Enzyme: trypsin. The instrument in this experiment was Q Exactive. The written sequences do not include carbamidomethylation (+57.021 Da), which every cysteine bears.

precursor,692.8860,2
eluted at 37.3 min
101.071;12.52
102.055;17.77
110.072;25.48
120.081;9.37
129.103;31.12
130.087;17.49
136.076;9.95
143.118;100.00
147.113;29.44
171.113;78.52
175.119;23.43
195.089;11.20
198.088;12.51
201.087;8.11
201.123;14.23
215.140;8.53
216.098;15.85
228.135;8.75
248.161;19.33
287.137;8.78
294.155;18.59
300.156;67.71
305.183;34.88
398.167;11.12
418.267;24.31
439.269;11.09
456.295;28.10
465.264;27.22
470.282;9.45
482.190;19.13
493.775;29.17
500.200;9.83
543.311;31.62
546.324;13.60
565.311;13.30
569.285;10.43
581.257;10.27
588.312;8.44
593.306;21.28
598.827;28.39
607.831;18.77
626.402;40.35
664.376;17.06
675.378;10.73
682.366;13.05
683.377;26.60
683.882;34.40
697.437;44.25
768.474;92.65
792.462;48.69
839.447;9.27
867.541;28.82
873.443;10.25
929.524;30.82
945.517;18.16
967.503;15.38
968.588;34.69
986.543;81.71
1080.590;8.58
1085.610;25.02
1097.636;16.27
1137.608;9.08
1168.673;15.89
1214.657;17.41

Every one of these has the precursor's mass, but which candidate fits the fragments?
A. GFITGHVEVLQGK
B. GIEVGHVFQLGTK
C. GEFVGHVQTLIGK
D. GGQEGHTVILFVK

Option B, GIEVGHVFQLGTK. Match counts for b and y ions: 2 for A, 22 for B, 2 for C and 2 for D.

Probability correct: 0.99
Interpreted peaks: 147.11 (y1); 248.16 (y2); 305.18 (y3); 418.27 (y4); 546.32 (y5); 792.46 (y7); 929.52 (y8); 465.26 (y8++); 986.54 (y9); 493.78 (y9++); 1085.61 (y10); 543.31 (y10++); 1214.66 (y11); 607.83 (y11++); 664.38 (y12++); 171.11 (b2); 300.16 (b3); 593.31 (b6); 839.45 (b8); 967.50 (b9); 1080.59 (b10); 1137.61 (b11); 129.10 (y1-H2O); 130.09 (y1-NH3); 675.38 (y6-H2O); 598.83 (y11-H2O++); 143.12 (a2); 565.31 (a6); 683.88 (p-H2O++); 195.09 (int GH); 294.16 (int VGH); 101.07 (Q immonium); 102.06 (E immonium); 110.07 (H immonium); 120.08 (F immonium)